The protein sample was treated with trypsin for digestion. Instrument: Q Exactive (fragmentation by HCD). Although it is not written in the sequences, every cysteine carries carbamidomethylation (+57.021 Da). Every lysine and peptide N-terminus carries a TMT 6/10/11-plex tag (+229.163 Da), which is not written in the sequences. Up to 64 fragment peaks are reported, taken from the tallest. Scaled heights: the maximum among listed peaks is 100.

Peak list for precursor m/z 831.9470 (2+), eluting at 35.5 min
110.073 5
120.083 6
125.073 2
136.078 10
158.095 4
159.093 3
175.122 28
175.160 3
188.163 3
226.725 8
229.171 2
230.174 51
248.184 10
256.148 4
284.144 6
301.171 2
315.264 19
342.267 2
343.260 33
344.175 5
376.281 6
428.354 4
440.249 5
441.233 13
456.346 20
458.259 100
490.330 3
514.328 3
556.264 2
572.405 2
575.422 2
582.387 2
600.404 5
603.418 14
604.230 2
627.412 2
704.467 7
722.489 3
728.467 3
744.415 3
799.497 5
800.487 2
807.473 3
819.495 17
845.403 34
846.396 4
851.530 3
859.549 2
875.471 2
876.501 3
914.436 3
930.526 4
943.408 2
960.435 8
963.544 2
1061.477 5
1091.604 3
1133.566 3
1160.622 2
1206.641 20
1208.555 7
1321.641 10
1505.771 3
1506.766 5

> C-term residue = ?
That is arginine (R).

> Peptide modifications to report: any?
Negative.

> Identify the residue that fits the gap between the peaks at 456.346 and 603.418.
The step is 147.072; phenylalanine (F) has residue mass 147.068 and matches it.

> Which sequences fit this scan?
IIFTNGSQDPWR
Posterior probability: 0.90

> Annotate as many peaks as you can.
y1 (175.122), y3 (458.259), y7 (845.403), b1 (343.260), b2 (456.346), b3 (603.418), b4 (704.467), y1-NH3 (158.095), y2-NH3 (344.175), y3-H2O (440.249), y3-NH3 (441.233), y4-NH3 (556.264), a1 (315.264), a2 (428.354), a3 (575.422), internal PW-CO (256.148), internal PW (284.144), imm F (120.083), imm W (159.093), intact tag (230.174), y7 isotope (846.396)
Likely co-fragmented peptide: GNLITAMQQVDEEDDINK, charge 3, m/z 831.11; its peaks: y1 (376.281), y2 (490.330), b3 (514.328), b4 (627.412), b5 (728.467), b6 (799.497)